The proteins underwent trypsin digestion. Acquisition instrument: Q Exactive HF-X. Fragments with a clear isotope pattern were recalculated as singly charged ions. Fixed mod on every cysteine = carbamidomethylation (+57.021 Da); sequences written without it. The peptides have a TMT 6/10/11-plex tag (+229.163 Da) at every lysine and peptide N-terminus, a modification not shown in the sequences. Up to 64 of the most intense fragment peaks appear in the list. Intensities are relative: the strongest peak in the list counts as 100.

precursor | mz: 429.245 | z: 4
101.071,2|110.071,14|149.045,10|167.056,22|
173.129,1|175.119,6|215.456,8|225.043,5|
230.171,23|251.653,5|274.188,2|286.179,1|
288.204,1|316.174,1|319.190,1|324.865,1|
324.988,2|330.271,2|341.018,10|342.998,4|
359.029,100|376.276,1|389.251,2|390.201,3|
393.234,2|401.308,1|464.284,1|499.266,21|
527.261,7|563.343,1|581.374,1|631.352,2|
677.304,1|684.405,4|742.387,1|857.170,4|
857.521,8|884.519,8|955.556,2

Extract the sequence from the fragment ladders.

The precursor at m/z 429.245, charge 4+, has a neutral mass of 1712.951 Da.

In the y series, reading runs from the C-terminus and begins at water plus a proton (19.018):
y1 175.119: +156.101 = R
y2 288.204: +113.085 = L/I
y3 389.251: +101.047 = T
y? 631.352: +242.101 = a gap, perhaps N + Q
Difference between MH+ and the last y ion: 1082.61 = a gap, not read here

Reading the b ions from the N-terminus, with a proton (1.007) as the start:
b1 390.201: +389.194 = C(+57.02) with the terminal +229.16
b2 527.261: +137.060 = H
b3 884.519: +357.258 = K(+229.16)
b4 955.556: +71.037 = A

b 955.556 plus y 631.352 differs from the neutral mass plus two protons by 128.06 = Q

What the steps support is CHKAQ(242.101 Da)TLR; they leave the rest open. Any L could be I.

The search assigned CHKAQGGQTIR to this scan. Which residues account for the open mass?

242.101 Da is GGQ, whose residues add up to 242.102.
The peptide's calculated mass is 1712.951 Da.

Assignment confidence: 0.99
Fragment matches: 230.171 -> whole tag | 499.266 -> a2 | 110.071 -> imm H | 884.519 -> b3 | 527.261 -> b2 | 175.119 -> y1 | 390.201 -> b1 | 389.251 -> y3 | 631.352 -> y6 | 955.556 -> b4 | 101.071 -> imm Q | 288.204 -> y2 | 319.190 -> b4 3+ | 742.387 -> y7-NH3